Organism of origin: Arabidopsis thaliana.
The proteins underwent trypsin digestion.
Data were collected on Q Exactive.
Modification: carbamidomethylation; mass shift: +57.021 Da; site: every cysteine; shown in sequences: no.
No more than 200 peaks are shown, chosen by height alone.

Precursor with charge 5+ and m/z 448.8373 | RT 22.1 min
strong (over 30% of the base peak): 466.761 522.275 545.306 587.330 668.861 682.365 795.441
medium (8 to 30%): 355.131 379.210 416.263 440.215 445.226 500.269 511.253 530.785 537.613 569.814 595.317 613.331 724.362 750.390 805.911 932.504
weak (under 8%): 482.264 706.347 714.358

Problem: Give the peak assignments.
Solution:
- y3 +LQR, 416.26
- y4 +E, 545.31
- y5 +H, 682.37
- y6 +I, 795.44
- y7 +H, 932.50
- y7^2+, 466.76
- y8^2+ +Q, 530.79
- y9^2+ +L, 587.33
- y10^2+ +Y, 668.86
- y11^2+ +Y, 750.39
- b6, 613.33
- y8-NH3^2+, 522.28
- y12-NH3^2+, 805.91
- b6-H2O, 595.32
- b7-NH3, 724.36
- b12-H2O^2+, 714.36
- int. LQH, 379.21

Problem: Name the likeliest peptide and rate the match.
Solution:
1. QGEGLKQYYLQHIHELQR - 0.99